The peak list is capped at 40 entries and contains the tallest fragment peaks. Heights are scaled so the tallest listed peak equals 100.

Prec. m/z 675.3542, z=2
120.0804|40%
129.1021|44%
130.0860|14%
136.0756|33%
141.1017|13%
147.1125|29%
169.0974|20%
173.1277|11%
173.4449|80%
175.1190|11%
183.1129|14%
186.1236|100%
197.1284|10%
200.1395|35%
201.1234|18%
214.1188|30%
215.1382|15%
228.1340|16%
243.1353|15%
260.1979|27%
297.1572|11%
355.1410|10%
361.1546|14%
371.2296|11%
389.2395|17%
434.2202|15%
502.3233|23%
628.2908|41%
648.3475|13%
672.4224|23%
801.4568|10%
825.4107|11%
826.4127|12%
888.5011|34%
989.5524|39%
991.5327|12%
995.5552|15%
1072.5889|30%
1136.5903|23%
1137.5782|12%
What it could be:
1. NVM[+15.9949]TSEGILELK - 0.99
Mods: oxidation on M3; Molecular formula: C57H100N14O21S; Error: +2.2 ppm; Order taken from the database: N1-V2, S5-E6, G7-I8
Fragment matches:
120.0804|40% = unknown
129.1021|44% = y1-H2O
130.0860|14% = y1-NH3
136.0756|33% = unknown
141.1017|13% = unknown
147.1125|29% = y1
169.0974|20% = unknown
173.1277|11% = unknown
173.4449|80% = unknown
175.1190|11% = unknown
183.1129|14% = unknown
186.1236|100% = a2
197.1284|10% = unknown
200.1395|35% = unknown
201.1234|18% = unknown
214.1188|30% = b2
215.1382|15% = internal LE-CO
228.1340|16% = unknown
243.1353|15% = internal LE
260.1979|27% = y2
297.1572|11% = b3-CH4SO
355.1410|10% = unknown
361.1546|14% = b3
371.2296|11% = y3-H2O
389.2395|17% = y3
434.2202|15% = unknown
502.3233|23% = y4
628.2908|41% = unknown
648.3475|13% = unknown
672.4224|23% = y6
801.4568|10% = unknown
825.4107|11% = unknown
826.4127|12% = unknown
888.5011|34% = y8
989.5524|39% = y9
991.5327|12% = unknown
995.5552|15% = unknown
1072.5889|30% = y10-CH4SO
1136.5903|23% = y10
1137.5782|12% = unknown

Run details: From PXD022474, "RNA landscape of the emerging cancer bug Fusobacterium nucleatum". In terms of species, the sample is from Fusobacterium nucleatum subsp. nucleatum ATCC 23726. Conditions of this sample: strain: ATCC 23726. The proteins had been digested by trypsin. Fragment spectra were generated by HCD and measured on Orbitrap Fusion.